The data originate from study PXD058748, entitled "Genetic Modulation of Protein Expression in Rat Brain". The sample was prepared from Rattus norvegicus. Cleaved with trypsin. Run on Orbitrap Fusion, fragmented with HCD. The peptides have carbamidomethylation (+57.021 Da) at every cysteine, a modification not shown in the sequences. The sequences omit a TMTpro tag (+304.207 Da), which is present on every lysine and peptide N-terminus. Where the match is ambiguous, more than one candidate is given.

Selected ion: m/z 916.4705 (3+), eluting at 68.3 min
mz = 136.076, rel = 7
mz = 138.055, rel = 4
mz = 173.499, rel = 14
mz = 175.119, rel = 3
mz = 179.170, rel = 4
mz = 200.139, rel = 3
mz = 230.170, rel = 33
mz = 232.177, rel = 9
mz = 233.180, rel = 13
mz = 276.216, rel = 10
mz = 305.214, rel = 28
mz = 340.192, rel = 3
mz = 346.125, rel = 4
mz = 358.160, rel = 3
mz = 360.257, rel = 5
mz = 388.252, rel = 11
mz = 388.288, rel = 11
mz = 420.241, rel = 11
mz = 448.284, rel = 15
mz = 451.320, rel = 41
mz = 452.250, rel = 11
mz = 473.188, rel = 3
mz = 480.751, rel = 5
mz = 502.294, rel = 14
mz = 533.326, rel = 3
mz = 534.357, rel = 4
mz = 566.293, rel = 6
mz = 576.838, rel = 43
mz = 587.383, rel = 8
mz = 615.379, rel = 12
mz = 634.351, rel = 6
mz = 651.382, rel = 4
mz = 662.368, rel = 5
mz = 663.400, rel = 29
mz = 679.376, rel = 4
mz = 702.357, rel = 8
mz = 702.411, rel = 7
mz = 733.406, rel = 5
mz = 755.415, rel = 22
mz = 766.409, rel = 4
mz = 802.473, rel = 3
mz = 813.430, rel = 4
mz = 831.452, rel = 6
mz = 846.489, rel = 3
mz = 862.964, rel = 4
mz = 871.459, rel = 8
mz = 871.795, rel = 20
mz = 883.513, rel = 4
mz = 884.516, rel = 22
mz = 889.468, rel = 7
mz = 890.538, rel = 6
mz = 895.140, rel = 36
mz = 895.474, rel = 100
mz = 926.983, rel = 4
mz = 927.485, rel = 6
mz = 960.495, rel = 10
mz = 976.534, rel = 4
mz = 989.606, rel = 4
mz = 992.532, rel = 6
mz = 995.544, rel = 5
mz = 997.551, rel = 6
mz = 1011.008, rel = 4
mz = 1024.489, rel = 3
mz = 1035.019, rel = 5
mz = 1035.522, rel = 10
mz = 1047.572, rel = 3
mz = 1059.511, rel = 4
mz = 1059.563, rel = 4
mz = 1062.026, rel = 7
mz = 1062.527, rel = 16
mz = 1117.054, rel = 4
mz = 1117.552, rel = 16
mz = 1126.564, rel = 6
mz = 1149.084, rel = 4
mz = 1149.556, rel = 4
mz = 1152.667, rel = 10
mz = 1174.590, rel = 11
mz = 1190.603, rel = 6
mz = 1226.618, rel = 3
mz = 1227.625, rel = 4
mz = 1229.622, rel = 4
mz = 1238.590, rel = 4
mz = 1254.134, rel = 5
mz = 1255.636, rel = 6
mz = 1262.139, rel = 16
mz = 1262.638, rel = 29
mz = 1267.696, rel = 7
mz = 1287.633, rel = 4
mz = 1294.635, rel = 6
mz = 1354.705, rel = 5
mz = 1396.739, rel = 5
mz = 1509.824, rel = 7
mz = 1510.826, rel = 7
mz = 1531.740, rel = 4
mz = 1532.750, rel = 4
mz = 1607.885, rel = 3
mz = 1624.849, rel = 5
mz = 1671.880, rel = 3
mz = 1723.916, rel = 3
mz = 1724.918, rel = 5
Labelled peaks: 451.320 is y1 +K; 663.400 is y3 +PD; 890.538 is y5 +AR; 989.606 is y6 +V; 1152.667 is y7 +Y; 576.838 is y7²⁺; 1267.696 is y8 +D; 634.351 is y8²⁺; 1396.739 is y9 +E; 1509.824 is y10 +L; 755.415 is y10²⁺; 1624.849 is y11 +D; 1723.916 is y12 +V; 926.983 is y13²⁺ +E; 1035.019 is y15²⁺ +SE; 452.250 is b1 +M[Oxidation]; 566.293 is b2 +N; 679.376 is b3 +L; 766.409 is b4 +S; 1024.489 is b6 +EE; 1238.590 is b8 +VD; 802.473 is y4-NH3; 502.294 is b2-CH4SO; 615.379 is b3-CH4SO; 702.411 is b4-CH4SO; 831.452 is b5-CH4SO; 960.495 is b6-CH4SO; 1059.563 is b7-CH4SO; 1174.590 is b8-CH4SO; 1531.740 is b11-CH4SO; 651.382 is a3; 895.140 is p-CH4SO³⁺; 346.125 is internal SEE; 358.160 is internal EEV; 473.188 is internal EEVD; 136.076 is immonium Y; 305.214 is intact tag; 895.474 is p-CH4SO³⁺ 13C; 927.485 is y13²⁺ 13C; 1035.522 is y15²⁺ 13C; 1510.826 is y10 13C; 1532.750 is b11-CH4SO 13C; 1724.918 is y12 13C
Candidates:
- M[Oxidation]NLSEEVDLEDYVARPDK | 99%
Modified residues: oxidation on M1
Formula: C106[13C]14H193N25[15N]4O41S
Theoretical neutral mass: 2746.3981 Da
Error: -3.1 ppm
Share of listed intensity explained: 54%
Bonds covered: 15 of 17
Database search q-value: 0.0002
Protein: 26S proteasome regulatory subunit 6B (Psmc4, Q63570)
Taxon: Rattus norvegicus
Observed mass: 2746.390 Da